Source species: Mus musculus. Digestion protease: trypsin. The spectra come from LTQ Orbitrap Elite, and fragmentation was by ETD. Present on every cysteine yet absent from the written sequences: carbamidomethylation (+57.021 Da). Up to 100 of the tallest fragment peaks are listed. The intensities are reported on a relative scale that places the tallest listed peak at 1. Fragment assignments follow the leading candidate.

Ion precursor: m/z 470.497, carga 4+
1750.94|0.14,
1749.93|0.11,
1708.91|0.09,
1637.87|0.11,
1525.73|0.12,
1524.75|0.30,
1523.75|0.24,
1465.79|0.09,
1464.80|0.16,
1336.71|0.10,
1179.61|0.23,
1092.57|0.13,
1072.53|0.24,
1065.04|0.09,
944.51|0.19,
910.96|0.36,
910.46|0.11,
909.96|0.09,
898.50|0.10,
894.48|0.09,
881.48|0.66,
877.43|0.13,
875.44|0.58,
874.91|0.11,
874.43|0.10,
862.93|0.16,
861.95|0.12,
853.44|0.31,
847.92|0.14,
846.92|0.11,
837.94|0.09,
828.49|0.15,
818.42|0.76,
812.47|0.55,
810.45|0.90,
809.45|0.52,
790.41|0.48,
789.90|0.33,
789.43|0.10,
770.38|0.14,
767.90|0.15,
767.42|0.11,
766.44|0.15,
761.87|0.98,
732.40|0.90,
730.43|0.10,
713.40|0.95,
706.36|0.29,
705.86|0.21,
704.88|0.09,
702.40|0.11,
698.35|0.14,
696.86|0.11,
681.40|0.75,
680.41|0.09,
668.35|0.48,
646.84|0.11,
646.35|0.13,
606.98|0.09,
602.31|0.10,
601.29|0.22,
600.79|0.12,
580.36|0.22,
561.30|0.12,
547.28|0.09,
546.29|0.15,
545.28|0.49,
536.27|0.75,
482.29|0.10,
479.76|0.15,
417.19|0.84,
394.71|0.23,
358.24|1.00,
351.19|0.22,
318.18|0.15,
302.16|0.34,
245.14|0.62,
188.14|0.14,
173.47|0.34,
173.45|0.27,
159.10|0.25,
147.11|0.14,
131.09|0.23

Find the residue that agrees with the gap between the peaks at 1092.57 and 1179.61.
Delta = 87.04; match: serine (S) (residue mass 87.03).

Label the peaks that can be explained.
358.24 (c4); 761.87 (z14^2+); 732.40 (c14^2+); 417.19 (z4); 818.42 (c16^2+); 536.27 (z10^2+); 245.14 (z2); 875.44 (c17^2+); 809.45 (c8); 545.28 (z5); 668.35 (c13^2+); 302.16 (z3); 1524.75 (z14+H 13C); 1523.75 (z14+H); 1072.53 (z10+H); 394.71 (z7^2+); 1179.61 (c12); 131.09 (z1); 351.19 (z6^2+); 546.29 (z5+H); 318.18 (y3); 188.14 (c2); 147.11 (y1); 1092.57 (c11); 561.30 (y5); 600.79 (z11^2+); 846.92 (z16^2+); 789.43 (z7+H); 680.41 (c7)

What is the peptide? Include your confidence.
VAAVQPPEEGPSRKDGNK (0.99)

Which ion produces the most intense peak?
m/z 358.24 = c4; the first 4 residues (VAAV), charge 1+.

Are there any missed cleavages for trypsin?
Yes, 2; the enzyme did not cut after R13 and K14.